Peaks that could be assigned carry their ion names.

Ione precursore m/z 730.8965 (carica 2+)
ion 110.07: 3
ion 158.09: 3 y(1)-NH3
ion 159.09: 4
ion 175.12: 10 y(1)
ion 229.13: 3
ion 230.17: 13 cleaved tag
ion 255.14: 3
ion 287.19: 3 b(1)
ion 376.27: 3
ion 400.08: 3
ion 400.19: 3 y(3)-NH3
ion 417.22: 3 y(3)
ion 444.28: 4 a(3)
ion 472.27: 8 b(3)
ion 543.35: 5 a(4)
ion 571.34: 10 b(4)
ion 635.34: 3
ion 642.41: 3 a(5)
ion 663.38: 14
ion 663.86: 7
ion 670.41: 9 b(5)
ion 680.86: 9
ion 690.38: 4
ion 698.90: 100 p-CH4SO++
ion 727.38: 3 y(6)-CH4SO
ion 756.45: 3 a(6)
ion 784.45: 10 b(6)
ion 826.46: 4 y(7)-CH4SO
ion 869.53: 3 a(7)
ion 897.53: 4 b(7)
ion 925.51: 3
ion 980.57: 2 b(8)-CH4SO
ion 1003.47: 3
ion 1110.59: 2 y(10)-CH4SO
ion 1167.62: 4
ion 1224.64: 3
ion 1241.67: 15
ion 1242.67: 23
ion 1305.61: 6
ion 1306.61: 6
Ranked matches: {"[TMT6plex]-GGQVVNLM[Oxidation]NQR": 0.99}
Modified residues: a TMT 6/10/11-plex tag on the N-terminus and oxidation on M8
Elemental formula: C57[13C]4H106N19[15N]O19S
Precursor mass error: +1.1 ppm
Explained intensity: 64%
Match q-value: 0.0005

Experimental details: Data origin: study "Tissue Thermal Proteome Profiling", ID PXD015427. Organism: Rattus norvegicus. Proteolysis was carried out with trypsin. The mass spectrometer used was Q Exactive, with HCD as the fragmentation method.